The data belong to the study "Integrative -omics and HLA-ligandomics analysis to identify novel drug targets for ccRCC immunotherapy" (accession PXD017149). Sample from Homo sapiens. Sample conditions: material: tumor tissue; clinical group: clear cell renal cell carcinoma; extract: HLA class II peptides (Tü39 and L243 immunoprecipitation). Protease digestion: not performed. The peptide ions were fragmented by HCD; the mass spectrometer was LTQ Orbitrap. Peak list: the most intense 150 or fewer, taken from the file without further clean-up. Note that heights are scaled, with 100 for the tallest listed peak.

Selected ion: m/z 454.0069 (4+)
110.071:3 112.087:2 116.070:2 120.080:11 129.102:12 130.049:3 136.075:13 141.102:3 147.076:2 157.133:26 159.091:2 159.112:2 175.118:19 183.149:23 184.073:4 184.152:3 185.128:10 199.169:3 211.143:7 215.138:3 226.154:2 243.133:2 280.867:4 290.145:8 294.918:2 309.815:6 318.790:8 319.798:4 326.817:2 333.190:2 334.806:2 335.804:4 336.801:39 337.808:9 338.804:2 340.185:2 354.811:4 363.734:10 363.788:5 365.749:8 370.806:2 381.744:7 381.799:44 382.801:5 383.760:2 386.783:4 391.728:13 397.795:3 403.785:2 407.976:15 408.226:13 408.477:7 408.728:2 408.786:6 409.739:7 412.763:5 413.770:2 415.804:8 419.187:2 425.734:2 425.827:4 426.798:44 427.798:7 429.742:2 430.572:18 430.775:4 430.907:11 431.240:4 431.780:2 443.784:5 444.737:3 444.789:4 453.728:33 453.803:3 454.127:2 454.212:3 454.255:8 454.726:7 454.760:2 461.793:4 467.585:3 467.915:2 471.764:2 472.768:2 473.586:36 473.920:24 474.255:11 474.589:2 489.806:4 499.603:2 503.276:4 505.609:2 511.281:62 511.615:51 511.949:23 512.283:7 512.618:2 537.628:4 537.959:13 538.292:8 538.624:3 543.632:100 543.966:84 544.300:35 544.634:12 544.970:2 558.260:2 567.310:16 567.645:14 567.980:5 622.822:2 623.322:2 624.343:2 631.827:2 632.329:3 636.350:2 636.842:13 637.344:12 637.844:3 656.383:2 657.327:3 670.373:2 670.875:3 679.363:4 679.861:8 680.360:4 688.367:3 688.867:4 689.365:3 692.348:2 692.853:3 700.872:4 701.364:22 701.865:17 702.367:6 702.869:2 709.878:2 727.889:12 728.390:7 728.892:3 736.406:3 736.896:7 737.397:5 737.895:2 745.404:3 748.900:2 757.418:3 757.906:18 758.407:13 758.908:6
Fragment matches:
ion	m/z
y1 +R	175.118
y2 +D	290.145
y3 +E	419.187
y7 2+	429.742
y8 2+ +F	503.276
y11 3+ +GAR	430.572
y12 2+ +E	709.878
y12 3+	473.586
y13 3+ +L	511.281
y14 3+ +P	543.632
y14 4+	407.976
y15 3+ +A	567.310
y15 4+	425.734
b2 +LA	185.128
y4-NH3	558.260
y5-NH3	657.327
y11-H2O 2+	636.350
y11-NH3 2+	636.842
y12-H2O 2+	700.872
y12-NH3 2+	701.364
y13-H2O 2+	757.418
y13-NH3 2+	757.906
a2	157.133
internal PL-CO	183.149
internal PL	211.143
internal LE-CO	215.138
internal LE	243.133
internal PLE	340.185
internal PLEGAR	624.343
R-NH3 immonium	112.087
F immonium	120.080
internal PL-CO 13C	184.152
y14 4+ 13C	408.226
y14 4+ 13C2	408.477
y14 4+ 13C3	408.728
y11 3+ 13C	430.907
y11 3+ 13C2	431.240
y12 3+ 13C	473.920
y12 3+ 13C2	474.255
y12 3+ 13C3	474.589
y13 3+ 13C	511.615
y13 3+ 13C2	511.949
y13 3+ 13C3	512.283
y14 3+ 13C	543.966
y14 3+ 13C2	544.300
y14 3+ 13C3	544.634
y15 3+ 13C	567.645
y15 3+ 13C2	567.980
y11-NH3 2+ 13C	637.344
y11-NH3 2+ 13C2	637.844
y12-NH3 2+ 13C	701.865
y12-NH3 2+ 13C2	702.367
y12-NH3 2+ 13C3	702.869
y13-NH3 2+ 13C	758.407
y13-NH3 2+ 13C2	758.908
Proposed sequence: LAPLEGARFALVREDR
Posterior probability: 99%
Mods: none
Theoretical neutral mass: 1812.0006 Da
Mass error: -1.2 ppm
Bonds covered: 10 of 15
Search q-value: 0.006
Protein match: Alpha-1B-glycoprotein (A1BG, P04217)
Location: 326-341
Protein's organism: Homo sapiens
Residues whose order the peaks leave open: G6-R8, A10-R13